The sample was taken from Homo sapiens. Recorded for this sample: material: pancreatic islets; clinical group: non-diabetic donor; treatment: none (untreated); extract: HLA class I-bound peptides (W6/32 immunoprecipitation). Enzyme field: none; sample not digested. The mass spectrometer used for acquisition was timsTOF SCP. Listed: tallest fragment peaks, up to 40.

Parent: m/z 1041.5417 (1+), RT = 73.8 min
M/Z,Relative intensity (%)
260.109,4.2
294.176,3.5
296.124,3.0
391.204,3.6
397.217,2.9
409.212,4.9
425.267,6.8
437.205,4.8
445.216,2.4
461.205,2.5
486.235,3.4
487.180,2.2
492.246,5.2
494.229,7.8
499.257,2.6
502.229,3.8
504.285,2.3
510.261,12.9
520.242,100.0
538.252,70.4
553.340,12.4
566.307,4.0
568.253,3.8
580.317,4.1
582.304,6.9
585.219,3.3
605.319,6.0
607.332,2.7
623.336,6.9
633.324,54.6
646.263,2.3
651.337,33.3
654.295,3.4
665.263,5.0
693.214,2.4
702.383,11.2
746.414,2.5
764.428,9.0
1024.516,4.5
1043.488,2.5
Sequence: (pyro)-QLDPTLLQM
Probability: 99%
Mods: cyclisation to pyroglutamate on the N-terminus; Elemental formula: C46H76N10O15S; Error: +12.7 ppm; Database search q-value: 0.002; Taxon: Homo sapiens; Precursor neutral mass: 1040.534 Da; Residues whose order the peaks leave open: Q1-D3, Q8-M9
Peaks accounted for:
391.204 y3
504.285 y4
605.319 y5
702.383 y6
437.205 b4
538.252 b5
651.337 b6
764.428 b7
260.109 y2-H2O
520.242 b5-H2O
633.324 b6-H2O
746.414 b7-H2O
409.212 a4
510.261 a5
623.336 a6
1024.516 prec-NH3
553.340 internal-PTLLQ